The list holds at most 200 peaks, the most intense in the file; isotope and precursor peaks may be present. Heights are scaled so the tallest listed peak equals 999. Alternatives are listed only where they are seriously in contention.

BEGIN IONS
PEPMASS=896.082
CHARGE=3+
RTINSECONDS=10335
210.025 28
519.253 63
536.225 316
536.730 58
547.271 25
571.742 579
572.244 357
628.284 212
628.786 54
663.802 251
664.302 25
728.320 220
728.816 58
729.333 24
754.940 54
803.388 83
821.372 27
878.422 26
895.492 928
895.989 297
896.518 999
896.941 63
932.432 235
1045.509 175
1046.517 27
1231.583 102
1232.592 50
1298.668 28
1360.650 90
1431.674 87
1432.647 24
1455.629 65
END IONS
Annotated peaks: y5 = 547.271; y7 +QQ = 803.388; y8 +E = 932.432; y9 +L = 1045.509; y10 +W = 1231.583; y11 +E = 1360.650; y12 +A = 1431.674; b9++ = 536.225; b10++ +A = 571.742; b11++ +L = 628.284; b12++ +A = 663.802; b13 +E = 1455.629; b13++ = 728.320; b14++ +W = 821.372; b9++ iso1 = 536.730; b10++ iso1 = 572.244; b11++ iso1 = 628.786; b12++ iso1 = 664.302; b13++ iso1 = 728.816; y9 iso1 = 1046.517; y10 iso1 = 1232.592
Proposed peptide: MRAHC(cam)ESAQALAEWLEQQDGVEK 0.90
Explained intensity: 55%
Organism: Pseudomonas putida
Order not shown by the fragments: M1-Q9, D19-K23

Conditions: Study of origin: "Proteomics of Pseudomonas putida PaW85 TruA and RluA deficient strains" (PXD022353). The sample originates from Pseudomonas putida KT2440. Experimental condition: strain: PaW85 (KT2440 isogenic); material: whole cells; genotype: wild type; medium: M9 glucose + casamino acids; time: mid-log phase. Proteins were proteolysed with trypsin. Measured on LTQ Orbitrap XL.